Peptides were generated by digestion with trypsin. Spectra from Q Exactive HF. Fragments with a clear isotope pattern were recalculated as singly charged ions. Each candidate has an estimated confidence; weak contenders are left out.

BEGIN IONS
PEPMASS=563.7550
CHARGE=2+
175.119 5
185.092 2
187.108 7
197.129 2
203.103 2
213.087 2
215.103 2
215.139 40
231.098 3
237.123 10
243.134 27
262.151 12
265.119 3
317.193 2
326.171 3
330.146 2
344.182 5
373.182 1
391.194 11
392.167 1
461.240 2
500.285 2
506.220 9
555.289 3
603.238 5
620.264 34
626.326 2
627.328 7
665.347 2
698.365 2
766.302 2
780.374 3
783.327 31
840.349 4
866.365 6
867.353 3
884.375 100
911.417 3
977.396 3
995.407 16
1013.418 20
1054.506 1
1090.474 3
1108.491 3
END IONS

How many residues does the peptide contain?
Number of residues: 9.

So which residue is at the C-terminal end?
Residue: arginine (R).

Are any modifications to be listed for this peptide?
No modifications to list.

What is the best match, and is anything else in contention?
- LETYNDESR (prob. 99%)

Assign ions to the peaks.
884.375 y7, 215.139 a2, 620.264 y5, 783.327 y6, 243.134 b2, 1013.418 y8, 995.407 y8-H2O, 262.151 y2, 391.194 y3, 237.123 int. TY-CO, 506.220 y4, 866.365 y7-H2O, 603.238 y5-NH3, 344.182 b3, 175.119 y1, 867.353 y7-NH3, 326.171 b3-H2O, 265.119 int. TY, 231.098 int. ET, 203.103 int. ET-CO, 213.087 int. ET-H2O, 766.302 y6-NH3, 392.167 y6²⁺, 373.182 y3-H2O

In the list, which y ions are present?
y1, y2, y3, y4, y5, y6, y7 and y8.

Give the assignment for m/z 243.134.
The peak at m/z 243.134 comes from b2, that is, the first 2 residues (LE), charge 1+.

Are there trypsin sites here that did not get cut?
No missed sites.